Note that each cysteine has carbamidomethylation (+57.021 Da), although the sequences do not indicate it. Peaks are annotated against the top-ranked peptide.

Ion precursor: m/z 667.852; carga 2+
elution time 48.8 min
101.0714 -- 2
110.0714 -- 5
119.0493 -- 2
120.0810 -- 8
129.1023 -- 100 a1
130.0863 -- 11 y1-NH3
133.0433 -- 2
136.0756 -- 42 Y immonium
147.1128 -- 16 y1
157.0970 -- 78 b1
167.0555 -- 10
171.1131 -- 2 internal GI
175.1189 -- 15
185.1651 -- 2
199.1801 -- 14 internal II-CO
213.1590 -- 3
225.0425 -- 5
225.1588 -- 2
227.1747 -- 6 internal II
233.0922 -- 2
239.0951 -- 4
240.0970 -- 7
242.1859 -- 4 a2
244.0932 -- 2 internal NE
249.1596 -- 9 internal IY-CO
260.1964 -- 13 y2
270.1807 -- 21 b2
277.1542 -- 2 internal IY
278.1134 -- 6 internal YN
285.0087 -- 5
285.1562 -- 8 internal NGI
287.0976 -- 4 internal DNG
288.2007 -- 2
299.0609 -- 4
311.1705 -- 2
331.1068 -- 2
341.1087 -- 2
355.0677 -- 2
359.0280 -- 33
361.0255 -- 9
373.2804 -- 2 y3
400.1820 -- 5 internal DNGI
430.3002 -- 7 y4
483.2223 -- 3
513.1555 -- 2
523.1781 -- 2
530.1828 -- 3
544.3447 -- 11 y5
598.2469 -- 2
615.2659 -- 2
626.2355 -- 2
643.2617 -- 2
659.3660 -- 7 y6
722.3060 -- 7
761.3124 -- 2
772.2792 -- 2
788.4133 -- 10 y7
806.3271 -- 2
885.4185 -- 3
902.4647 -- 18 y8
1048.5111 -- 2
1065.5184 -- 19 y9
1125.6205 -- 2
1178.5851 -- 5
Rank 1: [+43.0058]-IIYNEDNGIIK
How sure: confident, 99%
Also possible: none
Mods: carbamylation on the N-terminus; Chemical formula: C59H95N15O20; Theoretical neutral mass: 1333.6878 Da; Matched intensity: 71%; Bond coverage: 10 of 10; Species: Homo sapiens

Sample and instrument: Sample: Homo sapiens. The sample: material: lung tissue; clinical group: lung squamous cell carcinoma tumor; method: label-free LC-MS/MS, Q Exactive, basic reversed-phase fractionation; fraction: bRPLC fraction 11. Frag. method: HCD.